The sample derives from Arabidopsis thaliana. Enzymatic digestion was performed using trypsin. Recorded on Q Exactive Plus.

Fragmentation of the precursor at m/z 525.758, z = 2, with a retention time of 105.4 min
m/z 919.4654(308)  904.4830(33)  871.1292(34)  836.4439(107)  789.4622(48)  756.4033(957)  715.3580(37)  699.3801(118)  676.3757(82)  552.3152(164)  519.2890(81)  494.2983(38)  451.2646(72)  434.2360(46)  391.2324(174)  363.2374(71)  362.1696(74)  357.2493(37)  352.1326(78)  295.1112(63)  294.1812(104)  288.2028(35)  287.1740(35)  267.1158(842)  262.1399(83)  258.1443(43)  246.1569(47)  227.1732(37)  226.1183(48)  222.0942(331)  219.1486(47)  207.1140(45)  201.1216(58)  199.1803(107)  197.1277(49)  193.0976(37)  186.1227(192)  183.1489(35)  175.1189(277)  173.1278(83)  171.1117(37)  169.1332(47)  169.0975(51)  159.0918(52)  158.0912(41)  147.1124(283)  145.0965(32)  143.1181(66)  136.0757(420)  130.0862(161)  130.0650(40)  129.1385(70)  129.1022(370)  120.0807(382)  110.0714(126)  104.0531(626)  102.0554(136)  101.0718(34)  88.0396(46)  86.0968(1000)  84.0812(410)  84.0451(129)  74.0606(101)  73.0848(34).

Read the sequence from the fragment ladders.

Precursor: m/z 525.758; charge: 2+; neutral mass: 1049.501 Da.

Series: y; read from: C-terminus; start: water plus a proton (19.018):
y1 175.1189: +156.1011 = R
y2 288.2028: +113.0839 = L/I
y3 451.2646: +163.0618 = Y
y4 552.3152: +101.0506 = T
y5 699.3801: +147.0649 = F
y6 756.4033: +57.0232 = G
y7 919.4654: +163.0621 = Y
Beyond the last y ion, up to the whole peptide (MH+): 131.04 = M

Series: b; read from: N-terminus; start: a proton (1.007):
b2 295.1112: +294.1039 = a gap that could be F + M(+15.99), or M + Y
b3 352.1326: +57.0214 = G

The match is the peptide MYGFTYLR. Its calculated mass is 1049.500 Da. Note that the steps do not separate L from I.

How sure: 99%
Annotation:
- 175.1189: y1
- 288.2028: y2
- 451.2646: y3
- 552.3152: y4
- 699.3801: y5
- 756.4033: y6
- 919.4654: y7
- 295.1112: b2
- 352.1326: b3
- 158.0912: y1-NH3
- 434.2360: y3-NH3
- 267.1158: a2
- 74.0606: imm(T)
- 86.0968: imm(L/I)
- 104.0531: imm(M)
- 120.0807: imm(F)
- 136.0757: imm(Y)